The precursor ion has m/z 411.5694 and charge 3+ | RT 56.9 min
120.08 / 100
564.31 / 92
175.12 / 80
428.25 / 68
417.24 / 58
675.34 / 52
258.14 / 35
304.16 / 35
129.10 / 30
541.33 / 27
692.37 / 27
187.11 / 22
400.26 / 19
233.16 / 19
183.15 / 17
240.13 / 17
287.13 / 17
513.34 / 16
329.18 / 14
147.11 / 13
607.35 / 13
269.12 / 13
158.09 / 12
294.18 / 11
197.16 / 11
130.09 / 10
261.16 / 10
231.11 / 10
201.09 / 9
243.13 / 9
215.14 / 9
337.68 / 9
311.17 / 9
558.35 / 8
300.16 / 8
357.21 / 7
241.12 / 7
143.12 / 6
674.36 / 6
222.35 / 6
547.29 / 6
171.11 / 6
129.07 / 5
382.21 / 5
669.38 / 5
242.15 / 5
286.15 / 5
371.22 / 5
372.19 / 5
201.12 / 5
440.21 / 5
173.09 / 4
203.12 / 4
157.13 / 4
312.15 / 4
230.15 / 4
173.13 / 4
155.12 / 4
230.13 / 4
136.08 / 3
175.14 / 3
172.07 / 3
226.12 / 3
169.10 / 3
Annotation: imm F 120.08, AV-CO internal 143.12, y1-NH3 158.09, AV internal 171.11, EA-CO internal 173.09, y1 175.12, EA internal 201.09, LE-CO internal 215.14, a2 230.15, FL-CO internal 233.16, b2-H2O 240.13, b2-NH3 241.12, IQ internal 242.15, LE internal 243.13, b2 258.14, FL internal 261.16, y2-H2O 286.15, y2-NH3 287.13, EAV internal 300.16, y2 304.16, b3-H2O 311.17, b3-NH3 312.15, b3 329.18, y5-H2O(2+) 337.68, y3 417.24, b4 428.25, a5 513.34, b5 541.33, y4-NH3 547.29, y4 564.31, b6 669.38, y5-H2O 674.36, y5-NH3 675.34, y5 692.37
Shortlist:
  KEAVIQFLER, 0.99
Modified residues: none
Calculated monoisotopic mass: 1231.6925 Da
Precursor mass error: -4.9 ppm
Explained intensity: 76%
From protein: Nucleolar pre-ribosomal-associated protein 1 (Urb1, Q571H0)
Residues: 693-702
Taxon: Mus musculus
Observed mass: 1231.686 Da

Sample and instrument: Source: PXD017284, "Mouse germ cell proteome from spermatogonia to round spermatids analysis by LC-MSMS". The sample under study is from Mus musculus. Experimental condition: material: male germ cells; fraction: fraction 3. Proteins were proteolysed with trypsin. The instrument was Q Exactive HF, and the fragmentation method was HCD.